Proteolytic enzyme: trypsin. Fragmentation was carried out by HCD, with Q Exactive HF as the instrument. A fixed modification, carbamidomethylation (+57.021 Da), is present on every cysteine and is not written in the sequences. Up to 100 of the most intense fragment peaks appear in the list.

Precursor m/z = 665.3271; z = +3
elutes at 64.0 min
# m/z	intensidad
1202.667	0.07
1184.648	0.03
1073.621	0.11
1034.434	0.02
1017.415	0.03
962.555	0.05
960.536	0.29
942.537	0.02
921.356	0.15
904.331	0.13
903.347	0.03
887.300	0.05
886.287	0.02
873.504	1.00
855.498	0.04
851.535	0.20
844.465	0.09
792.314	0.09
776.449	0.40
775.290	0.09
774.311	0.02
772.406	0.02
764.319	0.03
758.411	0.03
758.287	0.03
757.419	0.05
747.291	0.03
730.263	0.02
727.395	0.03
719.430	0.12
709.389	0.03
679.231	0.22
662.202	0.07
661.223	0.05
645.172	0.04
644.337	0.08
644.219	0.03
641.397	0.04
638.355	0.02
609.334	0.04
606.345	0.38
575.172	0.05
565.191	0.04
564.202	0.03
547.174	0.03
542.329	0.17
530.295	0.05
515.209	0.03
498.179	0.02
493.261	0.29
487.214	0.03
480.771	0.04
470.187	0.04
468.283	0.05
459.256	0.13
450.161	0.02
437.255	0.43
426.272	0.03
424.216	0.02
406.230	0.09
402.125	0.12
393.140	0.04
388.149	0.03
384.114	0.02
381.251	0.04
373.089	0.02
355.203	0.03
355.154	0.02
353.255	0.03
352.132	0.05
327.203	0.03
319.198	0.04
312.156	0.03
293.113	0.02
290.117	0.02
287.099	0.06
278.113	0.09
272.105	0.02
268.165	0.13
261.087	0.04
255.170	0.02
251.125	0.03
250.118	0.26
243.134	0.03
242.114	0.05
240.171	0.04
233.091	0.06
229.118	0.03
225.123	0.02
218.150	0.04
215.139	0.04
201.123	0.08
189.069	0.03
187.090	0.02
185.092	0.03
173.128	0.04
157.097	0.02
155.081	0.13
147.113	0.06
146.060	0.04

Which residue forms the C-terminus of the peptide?
K = lysine.

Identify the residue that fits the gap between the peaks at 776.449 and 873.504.
gap=97.055; residue=proline (P); residue mass=97.053

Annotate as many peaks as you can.
873.504 y9; 437.255 y9^2; 776.449 y8; 606.345 y6; 960.536 y10; 493.261 y5; 250.118 a2; 679.231 b6; 921.356 b8; 155.081 internal PG; 904.331 b8-17; 268.165 internal PGI; 402.125 internal DGND; 719.430 y7; 1073.621 y11; 278.113 b2; 406.230 y4; 792.314 b7; 775.290 b7-17; 201.123 y2-17; 1202.667 y12; 662.202 b6-17; 287.099 internal DGN; 147.113 y1; 468.283 internal PGIIS; 242.114 internal SPG; 661.223 b6-18; 218.150 y2; 261.087 b2-17; 215.139 internal IE-28; 319.198 y3; 855.498 y9-18; 381.251 internal PGII; 480.771 y10^2; 393.140 b3; 243.134 internal IE; 1184.648 y12-18; 1017.415 b9-17; 564.202 b5; 764.319 a7; 229.118 internal DI; 185.092 internal SP; 903.347 b8-18; 547.174 b5-17; 157.097 internal SP-28; 1034.434 b9; 774.311 b7-18; 450.161 b4; 225.123 internal IE-18

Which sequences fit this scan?
NYDGNDIELSPGIISSTAK
Conf.: 99%
Further peaks fit a co-eluting peptide: MGTVTDIDGNFSLNAPAGSK (3+), giving 189.069 b2; 290.117 b3; 459.256 y5; 530.295 y6; 644.337 y7; 757.419 y8